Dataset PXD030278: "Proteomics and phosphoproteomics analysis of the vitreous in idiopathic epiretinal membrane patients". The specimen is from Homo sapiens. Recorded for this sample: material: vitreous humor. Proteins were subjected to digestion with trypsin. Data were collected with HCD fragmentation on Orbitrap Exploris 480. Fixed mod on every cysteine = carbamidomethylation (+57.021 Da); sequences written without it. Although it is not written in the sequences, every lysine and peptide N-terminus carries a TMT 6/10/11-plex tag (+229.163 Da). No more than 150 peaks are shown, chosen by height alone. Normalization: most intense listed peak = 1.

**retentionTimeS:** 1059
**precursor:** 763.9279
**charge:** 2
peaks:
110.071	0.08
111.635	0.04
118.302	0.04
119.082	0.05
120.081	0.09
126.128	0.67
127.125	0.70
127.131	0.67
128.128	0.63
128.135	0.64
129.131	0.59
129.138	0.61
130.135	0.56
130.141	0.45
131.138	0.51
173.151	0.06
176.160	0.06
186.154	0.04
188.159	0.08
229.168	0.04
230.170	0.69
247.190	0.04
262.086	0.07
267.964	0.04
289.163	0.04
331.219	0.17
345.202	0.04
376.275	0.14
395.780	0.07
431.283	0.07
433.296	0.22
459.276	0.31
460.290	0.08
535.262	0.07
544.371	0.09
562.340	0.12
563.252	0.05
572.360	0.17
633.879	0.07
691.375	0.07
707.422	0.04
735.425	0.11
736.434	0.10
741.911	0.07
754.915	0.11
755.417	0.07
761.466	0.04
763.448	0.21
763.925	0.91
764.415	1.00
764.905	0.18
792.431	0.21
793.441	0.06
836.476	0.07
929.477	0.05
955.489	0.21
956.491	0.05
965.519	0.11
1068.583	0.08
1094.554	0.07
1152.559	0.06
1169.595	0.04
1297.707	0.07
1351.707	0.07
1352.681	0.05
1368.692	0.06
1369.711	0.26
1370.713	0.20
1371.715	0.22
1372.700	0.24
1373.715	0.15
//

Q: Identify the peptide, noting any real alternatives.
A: TQIYTEEGK, 0.99

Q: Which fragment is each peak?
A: 763.925 [precursor^2+], 127.125 [reporter ion], 230.170 [intact tag], 127.131 [reporter ion], 126.128 [reporter ion], 128.135 [reporter ion], 128.128 [reporter ion], 129.138 [reporter ion], 129.131 [reporter ion], 130.135 [reporter ion], 131.138 [reporter ion], 130.141 [reporter ion], 459.276 [b(2)], 433.296 [y(2)], 955.489 [y(6)], 792.431 [y(5)], 331.219 [b(1)], 572.360 [b(3)], 376.275 [y(1)], 562.340 [y(3)], 965.519 [b(6)], 754.915 [precursor-H2O^2+], 735.425 [b(4)], 736.434 [b(4) M+1], 544.371 [a(3)], 1068.583 [y(7)], 1094.554 [b(7)], 836.476 [b(5)], 755.417 [precursor-H2O^2+ M+1], 691.375 [y(4)], 431.283 [a(2)], 793.441 [y(5) M+1], 956.491 [y(6) M+1]